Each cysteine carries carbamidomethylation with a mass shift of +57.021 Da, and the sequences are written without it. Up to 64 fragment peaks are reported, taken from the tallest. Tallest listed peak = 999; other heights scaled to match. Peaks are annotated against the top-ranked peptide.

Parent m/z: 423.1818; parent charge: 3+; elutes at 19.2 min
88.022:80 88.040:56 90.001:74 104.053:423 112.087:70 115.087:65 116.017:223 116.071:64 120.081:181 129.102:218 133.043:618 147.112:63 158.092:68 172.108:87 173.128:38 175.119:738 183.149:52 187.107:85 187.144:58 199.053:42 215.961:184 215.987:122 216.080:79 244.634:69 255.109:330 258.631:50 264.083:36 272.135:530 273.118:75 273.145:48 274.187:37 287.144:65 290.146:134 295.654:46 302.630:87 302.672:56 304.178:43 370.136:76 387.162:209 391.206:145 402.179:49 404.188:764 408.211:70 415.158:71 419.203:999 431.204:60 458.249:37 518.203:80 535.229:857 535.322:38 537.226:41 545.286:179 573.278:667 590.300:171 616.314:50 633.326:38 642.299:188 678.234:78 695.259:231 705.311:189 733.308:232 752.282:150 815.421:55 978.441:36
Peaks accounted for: a1 at 88.040; imm(M) at 104.053; imm(R-NH3) at 112.087; imm(F) at 120.081; imm(C(cam)) at 133.043; y1-NH3 at 158.092; y1 at 175.119; b2-NH3 at 255.109; b4^2 at 258.631; b2 at 272.135; y2-NH3 at 273.118; b5^2 at 287.144; y2 at 290.146; internal RF at 304.178; y3-NH3 at 387.162; a3 at 391.206; b3-NH3 at 402.179; y3 at 404.188; b3 at 419.203; internal RFPG at 458.249; y4-NH3 at 518.203; y4 at 535.229; a5 at 545.286; b5 at 573.278; y5-NH3 at 678.234; y5 at 695.259; a6 at 705.311; b6 at 733.308; y6 at 752.282
Best match: DRFPGCMNDR
Probability: 99%
Next best: none
Modified residues: only the fixed ones | Calculated monoisotopic mass: 1266.5234 Da | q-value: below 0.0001 | Measured neutral mass: 1266.524 Da

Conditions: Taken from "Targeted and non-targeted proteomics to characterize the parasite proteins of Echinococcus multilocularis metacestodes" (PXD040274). The sample derives from Echinococcus multilocularis. Sample conditions: material: metacestode vesicle tissue; method: nanoLC C18, Q Exactive, data-dependent label-free. Proteins were digested with trypsin. Fragmentation used: HCD.